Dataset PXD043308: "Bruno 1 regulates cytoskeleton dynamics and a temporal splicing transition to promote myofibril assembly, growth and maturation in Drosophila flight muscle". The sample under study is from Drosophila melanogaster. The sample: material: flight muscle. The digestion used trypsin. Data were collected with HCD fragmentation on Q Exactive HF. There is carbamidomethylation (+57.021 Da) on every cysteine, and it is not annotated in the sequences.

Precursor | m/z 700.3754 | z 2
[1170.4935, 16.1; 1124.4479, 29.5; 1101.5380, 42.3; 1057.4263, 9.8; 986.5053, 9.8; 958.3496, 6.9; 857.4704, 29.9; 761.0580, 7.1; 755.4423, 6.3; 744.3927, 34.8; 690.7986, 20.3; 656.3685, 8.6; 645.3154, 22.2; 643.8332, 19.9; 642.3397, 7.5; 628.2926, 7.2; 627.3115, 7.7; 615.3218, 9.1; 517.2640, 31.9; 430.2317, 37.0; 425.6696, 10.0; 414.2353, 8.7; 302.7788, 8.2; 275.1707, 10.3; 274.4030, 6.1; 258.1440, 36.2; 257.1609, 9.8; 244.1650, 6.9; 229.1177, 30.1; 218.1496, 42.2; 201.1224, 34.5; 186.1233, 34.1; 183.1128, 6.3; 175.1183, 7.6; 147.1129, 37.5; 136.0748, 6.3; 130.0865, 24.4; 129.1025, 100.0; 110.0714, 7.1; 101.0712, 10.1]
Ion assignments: 147.1129 y1, 218.1496 y2, 430.2317 y4, 517.2640 y5, 645.3154 y6, 744.3927 y7, 857.4704 y8, 986.5053 y9, 1101.5380 y10, 615.3218 y11(2+), 643.8332 y12(2+), 414.2353 b4, 656.3685 b6, 755.4423 b7, 627.3115 b12(2+), 129.1025 y1-H2O, 130.0865 y1-NH3, 201.1224 y2-NH3, 628.2926 y6-NH3, 186.1233 internal-GK, 101.0712 Imm-Q
Best match: IGKDELVQSPDAK 0.99
Elemental formula: C60H102N16O22 | Monoisotopic mass: 1398.7355 Da | Error: +0.6 ppm | Share of listed intensity explained: 70% | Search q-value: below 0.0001 | Observed mass: 1398.736 Da | Residues whose order the peaks leave open: P10-D11